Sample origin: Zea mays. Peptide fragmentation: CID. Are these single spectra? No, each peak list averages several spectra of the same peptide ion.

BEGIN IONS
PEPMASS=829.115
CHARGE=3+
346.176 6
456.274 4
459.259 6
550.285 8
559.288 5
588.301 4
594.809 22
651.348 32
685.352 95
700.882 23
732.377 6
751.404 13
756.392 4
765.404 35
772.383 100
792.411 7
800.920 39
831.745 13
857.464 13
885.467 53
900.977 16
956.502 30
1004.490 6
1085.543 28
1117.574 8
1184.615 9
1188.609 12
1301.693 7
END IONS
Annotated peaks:
- 346.176: y3
- 456.274: b4
- 459.259: y4
- 550.285: b10-H2O 2+
- 559.288: b10 2+
- 588.301: y5
- 594.809: b11 2+
- 651.348: b12 2+
- 685.352: y6
- 700.882: b13 2+
- 732.377: b6
- 756.392: b14-H2O 2+
- 765.404: b14 2+
- 772.383: y7
- 792.411: b15-NH3 2+
- 800.920: b15 2+
- 857.464: b16 2+
- 885.467: y8
- 900.977: b17 2+
- 956.502: y9
- 1004.490: b9
- 1085.543: y10
- 1117.574: b10
- 1184.615: y11
- 1188.609: b11
- 1301.693: b12
Ranked matches:
1. KVDLFENGTIAIVEAISPELGNR (0.99)
Bonds covered: 14 of 22; Residues whose order the peaks leave open: K1-L4, F5-E6, N7-T9, G21-R23